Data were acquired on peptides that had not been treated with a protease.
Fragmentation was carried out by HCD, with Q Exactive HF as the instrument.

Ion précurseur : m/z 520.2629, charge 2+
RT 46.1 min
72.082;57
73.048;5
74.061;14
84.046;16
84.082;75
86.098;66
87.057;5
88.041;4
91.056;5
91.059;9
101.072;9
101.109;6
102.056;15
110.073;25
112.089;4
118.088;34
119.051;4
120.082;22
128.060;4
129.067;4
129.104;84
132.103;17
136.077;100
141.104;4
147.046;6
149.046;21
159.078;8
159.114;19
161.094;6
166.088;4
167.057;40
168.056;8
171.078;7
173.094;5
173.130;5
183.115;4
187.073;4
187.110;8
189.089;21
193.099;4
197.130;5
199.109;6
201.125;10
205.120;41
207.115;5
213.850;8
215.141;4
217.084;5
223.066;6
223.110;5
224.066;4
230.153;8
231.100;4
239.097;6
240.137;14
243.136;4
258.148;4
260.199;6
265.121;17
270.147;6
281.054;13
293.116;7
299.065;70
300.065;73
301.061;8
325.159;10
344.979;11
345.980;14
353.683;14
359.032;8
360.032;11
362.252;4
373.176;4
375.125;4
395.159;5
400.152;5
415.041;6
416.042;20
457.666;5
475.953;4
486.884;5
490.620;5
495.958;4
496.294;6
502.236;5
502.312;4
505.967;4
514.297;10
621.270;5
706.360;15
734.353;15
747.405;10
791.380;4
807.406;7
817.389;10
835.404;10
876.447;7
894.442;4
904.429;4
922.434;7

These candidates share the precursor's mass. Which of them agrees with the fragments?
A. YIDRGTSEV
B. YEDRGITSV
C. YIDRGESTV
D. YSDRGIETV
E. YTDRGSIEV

B, YEDRGITSV.

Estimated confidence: very high, 99%
Annotation:
136.08 imm. Y
86.10 imm. L/I
72.08 imm. V
205.12 y2
118.09 y1
265.12 a2
84.05 imm. E-H2O
102.06 imm. E
706.36 a6
734.35 b6
74.06 imm. T
817.39 b7-H2O
747.41 y7
835.40 b7
187.11 y2-H2O
807.41 a7
922.43 b8
876.45 y8
293.12 b2
621.27 b5
894.44 a8
904.43 b8-H2O
88.04 imm. D
112.09 imm. R-NH3